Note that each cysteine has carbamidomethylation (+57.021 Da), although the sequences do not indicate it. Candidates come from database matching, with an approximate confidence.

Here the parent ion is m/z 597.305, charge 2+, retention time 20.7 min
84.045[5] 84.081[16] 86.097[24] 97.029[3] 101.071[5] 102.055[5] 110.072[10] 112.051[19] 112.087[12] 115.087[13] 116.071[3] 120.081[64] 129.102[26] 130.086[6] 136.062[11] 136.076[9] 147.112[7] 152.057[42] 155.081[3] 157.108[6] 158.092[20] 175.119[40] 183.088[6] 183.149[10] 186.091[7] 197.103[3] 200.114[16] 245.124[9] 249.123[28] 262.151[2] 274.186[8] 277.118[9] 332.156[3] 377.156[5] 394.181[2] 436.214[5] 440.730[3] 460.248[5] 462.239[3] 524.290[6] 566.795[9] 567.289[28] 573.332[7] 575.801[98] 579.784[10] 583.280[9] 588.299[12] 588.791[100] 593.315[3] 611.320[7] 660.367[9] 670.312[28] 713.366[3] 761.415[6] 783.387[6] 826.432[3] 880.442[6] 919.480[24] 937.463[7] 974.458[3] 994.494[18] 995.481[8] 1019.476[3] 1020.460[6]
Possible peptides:
#1 (carb)-RGGPISFSSSR: firm, 99%
Modified residues: carbamylation on the N-terminus
Formula: C49H80N18O17
Calculated monoisotopic mass: 1192.5949 Da
Matched intensity: 49%
Species: Homo sapiens
Observed mass: 1192.595 Da
Ion assignments: y1 at 175.119 | y2 at 262.151 | y4 at 436.214 | y5 at 583.280 | y6 at 670.312 | y7 at 783.387 | y8 at 880.442 | y8²⁺ at 440.730 | y9 at 937.463 | y10 at 994.494 | b1 at 200.114 | b5 at 524.290 | b6 at 611.320 | b10 at 1019.476 | y1-H2O at 157.108 | y1-NH3 at 158.092 | y2-NH3 at 245.124 | y3-NH3 at 332.156 | y9-H2O at 919.480 | b4-NH3 at 394.181 | b6-H2O at 593.315 | precursor-H2O²⁺ at 588.299 | precursor-NH3²⁺ at 588.791 | internal GP at 155.081 | Imm-L/I at 86.097 | Imm-R-NH3 at 112.087 | Imm-F at 120.081

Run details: The biological material was derived from Homo sapiens. Sample conditions: material: lung tissue; clinical group: adjacent non-tumor lung; method: label-free LC-MS/MS, Q Exactive, basic reversed-phase fractionation; fraction: bRPLC fraction 05. The enzyme used for digestion was trypsin. Peptides were fragmented with HCD.